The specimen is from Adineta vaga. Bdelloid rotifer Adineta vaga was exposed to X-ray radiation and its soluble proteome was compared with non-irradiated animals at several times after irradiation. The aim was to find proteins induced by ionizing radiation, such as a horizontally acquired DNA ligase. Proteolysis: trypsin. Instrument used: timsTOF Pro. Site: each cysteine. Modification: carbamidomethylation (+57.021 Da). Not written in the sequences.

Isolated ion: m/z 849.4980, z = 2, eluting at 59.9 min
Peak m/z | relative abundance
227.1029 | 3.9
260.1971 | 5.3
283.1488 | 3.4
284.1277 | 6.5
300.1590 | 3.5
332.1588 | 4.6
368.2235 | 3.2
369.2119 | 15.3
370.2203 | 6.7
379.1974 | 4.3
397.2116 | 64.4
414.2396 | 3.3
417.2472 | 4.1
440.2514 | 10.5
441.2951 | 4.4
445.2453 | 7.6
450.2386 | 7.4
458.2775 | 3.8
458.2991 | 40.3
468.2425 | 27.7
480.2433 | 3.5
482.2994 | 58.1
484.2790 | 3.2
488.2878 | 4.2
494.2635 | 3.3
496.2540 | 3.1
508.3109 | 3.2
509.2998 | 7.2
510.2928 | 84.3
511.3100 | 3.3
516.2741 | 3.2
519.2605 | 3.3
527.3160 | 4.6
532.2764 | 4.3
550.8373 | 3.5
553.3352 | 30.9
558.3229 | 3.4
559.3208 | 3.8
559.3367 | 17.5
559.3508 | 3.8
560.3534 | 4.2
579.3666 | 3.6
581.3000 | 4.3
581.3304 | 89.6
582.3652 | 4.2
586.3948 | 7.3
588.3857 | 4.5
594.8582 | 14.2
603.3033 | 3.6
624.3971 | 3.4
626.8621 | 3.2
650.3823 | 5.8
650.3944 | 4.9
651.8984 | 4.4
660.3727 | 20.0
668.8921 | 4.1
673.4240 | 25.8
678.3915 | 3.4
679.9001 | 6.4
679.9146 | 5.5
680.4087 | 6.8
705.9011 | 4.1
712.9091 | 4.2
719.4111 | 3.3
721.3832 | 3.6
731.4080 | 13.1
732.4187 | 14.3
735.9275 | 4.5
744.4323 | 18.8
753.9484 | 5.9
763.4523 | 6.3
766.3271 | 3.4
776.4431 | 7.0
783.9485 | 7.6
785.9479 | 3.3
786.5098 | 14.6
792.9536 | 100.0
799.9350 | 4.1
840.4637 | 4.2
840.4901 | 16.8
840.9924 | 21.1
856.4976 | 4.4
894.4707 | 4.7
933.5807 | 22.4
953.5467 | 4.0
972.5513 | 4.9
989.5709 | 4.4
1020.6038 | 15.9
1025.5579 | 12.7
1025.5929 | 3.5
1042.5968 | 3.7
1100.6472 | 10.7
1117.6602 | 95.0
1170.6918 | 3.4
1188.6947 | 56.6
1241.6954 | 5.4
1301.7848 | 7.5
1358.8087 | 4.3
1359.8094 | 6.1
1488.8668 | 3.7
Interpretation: no peptide assigned
Observed mass: 1696.981 Da